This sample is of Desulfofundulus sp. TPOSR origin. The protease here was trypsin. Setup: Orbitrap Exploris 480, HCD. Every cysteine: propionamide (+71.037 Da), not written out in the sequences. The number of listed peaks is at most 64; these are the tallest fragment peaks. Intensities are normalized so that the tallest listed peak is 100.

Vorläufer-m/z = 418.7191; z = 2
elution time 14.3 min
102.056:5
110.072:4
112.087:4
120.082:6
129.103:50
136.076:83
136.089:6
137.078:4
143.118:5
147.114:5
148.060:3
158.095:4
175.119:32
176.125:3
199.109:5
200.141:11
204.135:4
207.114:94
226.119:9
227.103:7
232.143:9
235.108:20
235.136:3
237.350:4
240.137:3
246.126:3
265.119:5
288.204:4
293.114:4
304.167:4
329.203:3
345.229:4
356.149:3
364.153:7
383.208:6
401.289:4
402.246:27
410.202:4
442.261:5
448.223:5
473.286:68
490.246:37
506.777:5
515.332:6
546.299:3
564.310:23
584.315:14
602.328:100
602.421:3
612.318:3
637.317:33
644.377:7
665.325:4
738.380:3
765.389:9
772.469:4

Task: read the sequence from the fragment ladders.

The precursor m/z of 418.7191 at charge 2+ translates to a neutral mass of 835.424 Da.

y ions, from the C-terminus, starting at water plus a proton (19.018):
y1 175.119: +156.101 = R
y2 232.143: +57.024 = G
y3 345.229: +113.086 = L/I
y4 402.246: +57.017 = G
y5 473.286: +71.040 = A
y6 602.328: +129.042 = E
y7 765.389: +163.061 = Y
What is left from the last y ion to MH+: 71.04 = A

b series (read from the N-terminus; start 1.007, a proton):
b2 235.108: +234.101 = possibly A + Y, or F + S, or H + P (order not shown)
b3 364.153: +129.045 = E

Sequence matched: AYEAGLGR (theoretical mass 835.419 Da). The masses do not tell L from I, so that choice is not read from the ladders.

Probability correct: 99%
Annotated peaks:
102.056	immonium E
112.087	immonium R-NH3
136.076	immonium Y
137.078	immonium Y isotope
158.095	y(1)-NH3
175.119	y(1)
176.125	y(1) isotope
207.114	a(2)
232.143	y(2)
235.108	b(2)
265.119	internal YE-CO
293.114	internal YE
345.229	y(3)
364.153	b(3)
402.246	y(4)
410.202	parent-NH3²⁺
473.286	y(5)
584.315	y(6)-H2O
602.328	y(6)
765.389	y(7)